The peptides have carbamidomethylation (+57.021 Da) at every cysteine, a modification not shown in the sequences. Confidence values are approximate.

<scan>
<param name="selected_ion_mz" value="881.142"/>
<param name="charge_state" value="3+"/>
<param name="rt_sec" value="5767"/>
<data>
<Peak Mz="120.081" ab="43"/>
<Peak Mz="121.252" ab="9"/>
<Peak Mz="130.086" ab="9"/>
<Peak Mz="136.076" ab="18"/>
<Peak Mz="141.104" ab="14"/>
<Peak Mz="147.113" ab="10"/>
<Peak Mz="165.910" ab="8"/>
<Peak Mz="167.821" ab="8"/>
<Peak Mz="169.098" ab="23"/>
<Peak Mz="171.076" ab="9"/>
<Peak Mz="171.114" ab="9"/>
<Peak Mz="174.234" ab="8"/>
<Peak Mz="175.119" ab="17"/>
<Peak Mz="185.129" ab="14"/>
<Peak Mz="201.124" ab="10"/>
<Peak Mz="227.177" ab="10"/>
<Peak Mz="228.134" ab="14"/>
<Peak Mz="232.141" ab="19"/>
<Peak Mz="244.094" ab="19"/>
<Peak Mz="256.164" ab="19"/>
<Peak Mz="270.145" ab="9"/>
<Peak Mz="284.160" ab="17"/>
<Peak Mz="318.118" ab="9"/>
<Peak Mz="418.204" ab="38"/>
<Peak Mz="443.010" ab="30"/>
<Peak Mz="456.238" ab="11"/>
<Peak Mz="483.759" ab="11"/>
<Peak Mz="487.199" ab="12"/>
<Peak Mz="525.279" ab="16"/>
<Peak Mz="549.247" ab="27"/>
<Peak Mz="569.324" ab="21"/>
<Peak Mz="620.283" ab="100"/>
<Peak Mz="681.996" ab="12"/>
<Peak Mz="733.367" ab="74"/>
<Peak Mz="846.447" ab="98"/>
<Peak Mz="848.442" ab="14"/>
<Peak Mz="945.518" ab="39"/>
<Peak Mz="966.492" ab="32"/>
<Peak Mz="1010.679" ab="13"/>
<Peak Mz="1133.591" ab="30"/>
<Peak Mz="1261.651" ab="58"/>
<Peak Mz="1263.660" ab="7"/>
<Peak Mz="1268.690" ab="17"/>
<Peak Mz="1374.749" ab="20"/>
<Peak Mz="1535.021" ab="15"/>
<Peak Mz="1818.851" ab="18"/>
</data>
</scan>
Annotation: y1 at 175.119 | y2 at 232.141 | y4 at 418.204 | y5 at 549.247 | y6 at 620.283 | y7 at 733.367 | y8 at 846.447 | y9 at 945.518 | y11 at 1133.591 | y13 at 1261.651 | y14 at 1374.749 | b6 at 569.324 | b2-18 at 171.076 | b3-18 at 284.160 | internal-PA-28 at 141.104 | internal-PA at 169.098 | internal-AV at 171.114 | internal-LA at 185.129 | internal-SL at 201.124 | internal-IL at 227.177 | internal-GEG at 244.094 | internal-PAVWA at 525.279
Rank 1: TSLPAVWAGGDIVLGASTVILAMGEGR - high
Modified residues: none; Molecular formula: C117H193N31O36S; Monoisotopic mass: 2640.3945 Da; Intensity explained: 65%; Cleavages seen: 12 of 26; From protein: NADPH-dependent glutamate synthase (sudA, A0A0B7GTF1); Position in protein: 461-487; Order taken from the database: T1-V6, W7-V13, G15-A16, S17-T18, G24-E25

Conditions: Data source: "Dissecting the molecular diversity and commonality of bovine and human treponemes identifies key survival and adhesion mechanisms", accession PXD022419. The sample: material: cell pellet. Digestion enzyme: trypsin. MS/MS acquired on Q Exactive.